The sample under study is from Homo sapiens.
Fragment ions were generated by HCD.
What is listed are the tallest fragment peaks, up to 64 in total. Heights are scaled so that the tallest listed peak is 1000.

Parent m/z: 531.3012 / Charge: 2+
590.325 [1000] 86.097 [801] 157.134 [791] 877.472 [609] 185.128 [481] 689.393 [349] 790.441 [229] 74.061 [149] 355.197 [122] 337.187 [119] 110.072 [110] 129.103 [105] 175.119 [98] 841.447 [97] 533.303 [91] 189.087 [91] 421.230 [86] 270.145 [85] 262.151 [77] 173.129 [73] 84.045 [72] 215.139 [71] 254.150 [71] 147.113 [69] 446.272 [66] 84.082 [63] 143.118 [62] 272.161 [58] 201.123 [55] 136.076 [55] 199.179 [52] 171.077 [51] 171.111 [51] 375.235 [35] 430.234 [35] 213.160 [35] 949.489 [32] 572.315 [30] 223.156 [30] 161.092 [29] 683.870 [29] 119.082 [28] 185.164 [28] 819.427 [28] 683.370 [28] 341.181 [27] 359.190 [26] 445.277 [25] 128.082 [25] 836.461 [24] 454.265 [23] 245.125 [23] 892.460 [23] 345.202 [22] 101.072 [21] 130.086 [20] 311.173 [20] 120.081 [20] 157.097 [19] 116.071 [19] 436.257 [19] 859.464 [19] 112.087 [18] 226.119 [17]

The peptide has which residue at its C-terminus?
Arginine, i.e. R.

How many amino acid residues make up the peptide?
Residues: 11.

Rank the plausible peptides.
ALSTVGSAISR, confident, 99%

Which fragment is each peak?
m/z 175.119: y1
m/z 262.151: y2
m/z 375.235: y3
m/z 446.272: y4
m/z 533.303: y5
m/z 590.325: y6
m/z 689.393: y7
m/z 345.202: y7++
m/z 790.441: y8
m/z 877.472: y9
m/z 185.128: b2
m/z 272.161: b3
m/z 245.125: y2-NH3
m/z 572.315: y6-H2O
m/z 859.464: y9-H2O
m/z 430.234: y9-H2O++
m/z 254.150: b3-H2O
m/z 355.197: b4-H2O
m/z 454.265: b5-H2O
m/z 157.134: a2
m/z 129.103: int(VG-CO)
m/z 157.097: int(VG)
m/z 161.092: int(ST-CO)
m/z 171.077: int(ST-H2O)
m/z 173.129: int(LS-CO)
m/z 189.087: int(ST)
m/z 201.123: int(LS)
m/z 359.190: int(SAIS)
m/z 74.061: immonium T
m/z 86.097: immonium L/I
m/z 112.087: immonium R-NH3

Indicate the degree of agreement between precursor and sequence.
Calculation gives m/z 531.3011, hence an error of +0.2 ppm.